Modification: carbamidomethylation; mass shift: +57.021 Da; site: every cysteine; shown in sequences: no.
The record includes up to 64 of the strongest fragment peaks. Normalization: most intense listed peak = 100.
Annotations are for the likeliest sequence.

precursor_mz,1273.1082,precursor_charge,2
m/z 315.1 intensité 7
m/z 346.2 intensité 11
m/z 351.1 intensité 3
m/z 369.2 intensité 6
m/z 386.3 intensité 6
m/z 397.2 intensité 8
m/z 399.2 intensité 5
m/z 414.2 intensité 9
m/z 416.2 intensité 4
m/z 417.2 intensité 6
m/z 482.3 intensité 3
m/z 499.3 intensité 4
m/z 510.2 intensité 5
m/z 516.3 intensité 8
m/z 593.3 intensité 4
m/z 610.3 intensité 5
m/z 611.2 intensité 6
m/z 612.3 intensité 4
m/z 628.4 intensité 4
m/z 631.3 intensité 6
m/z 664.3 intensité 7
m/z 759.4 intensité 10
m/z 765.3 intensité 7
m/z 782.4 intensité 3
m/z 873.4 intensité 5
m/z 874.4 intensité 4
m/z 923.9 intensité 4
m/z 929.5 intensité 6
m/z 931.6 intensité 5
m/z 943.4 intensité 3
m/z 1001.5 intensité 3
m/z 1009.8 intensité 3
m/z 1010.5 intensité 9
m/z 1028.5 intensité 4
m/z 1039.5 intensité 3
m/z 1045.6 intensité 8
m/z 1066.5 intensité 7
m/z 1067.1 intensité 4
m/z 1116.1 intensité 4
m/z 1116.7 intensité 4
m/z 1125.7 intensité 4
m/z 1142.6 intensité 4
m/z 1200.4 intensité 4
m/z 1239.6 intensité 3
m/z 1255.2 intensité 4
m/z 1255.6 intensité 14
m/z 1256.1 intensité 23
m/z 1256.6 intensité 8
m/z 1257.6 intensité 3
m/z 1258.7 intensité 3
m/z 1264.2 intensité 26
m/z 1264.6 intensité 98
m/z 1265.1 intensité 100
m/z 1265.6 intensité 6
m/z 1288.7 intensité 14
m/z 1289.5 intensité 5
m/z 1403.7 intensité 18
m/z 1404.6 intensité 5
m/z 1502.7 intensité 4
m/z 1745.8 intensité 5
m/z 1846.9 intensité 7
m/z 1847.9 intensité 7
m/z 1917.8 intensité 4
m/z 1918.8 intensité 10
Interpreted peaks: 346.2 is y3 +AQK; 417.2 is y4 +A; 516.3 is y5 +V; 631.3 is y6 +D; 759.4 is y7 +K; 874.4 is y8 +D; 931.6 is y9 +G; 1045.6 is y10 +N; 1288.7 is y12 +NE; 1403.7 is y13 +D; 1502.7 is y14 +V; 1745.8 is y16 +EN; 873.4 is y16++; 1846.9 is y17 +T; 923.9 is y17++; 1917.8 is y18 +A; 1066.5 is y20++ +LT; 1116.1 is y21++ +V; 315.1 is b3 +QGE; 414.2 is b4 +V; 628.4 is b6 +LT; 929.5 is b9 +ATE; 1142.6 is b11 +NV; 1257.6 is b12 +D; 399.2 is y4-H2O; 1028.5 is y10-NH3; 397.2 is b4-NH3; 510.2 is b5-NH3; 610.3 is b6-H2O; 611.2 is b6-NH3; 782.4 is b8-H2O; 1125.7 is b11-NH3; 1239.6 is b12-H2O; 386.3 is a4; 1264.2 is precursor-H2O++; 1258.7 is b12 isotope; 1289.5 is y12 isotope; 1404.6 is y13 isotope; 1847.9 is y17 isotope
Peptide candidates:
1) QGEVLTATENVDNENGDKDVAAQK: 0.99
Modified residues: none
Elemental formula: C103H169N31O44
Theoretical neutral mass: 2544.1940 Da
Precursor mass error: +3.1 ppm
Bonds covered: 17 of 23
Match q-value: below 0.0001
Residues whose order the peaks leave open: Q1-E3, L5-T6, N13-E14, A22-K24

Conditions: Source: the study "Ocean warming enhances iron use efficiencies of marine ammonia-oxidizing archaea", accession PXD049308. Sample: Nitrosopumilus maritimus SCM1. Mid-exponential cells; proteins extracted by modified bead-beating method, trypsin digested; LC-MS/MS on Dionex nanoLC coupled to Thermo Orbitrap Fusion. Sample details: strain: SCM1; material: whole cells; medium: trace metal clean medium with 1 mM ammonia. Cleavage enzyme: trypsin. Instrument = Orbitrap Fusion. The fragment scans are low resolution (about ±0.5 m/z).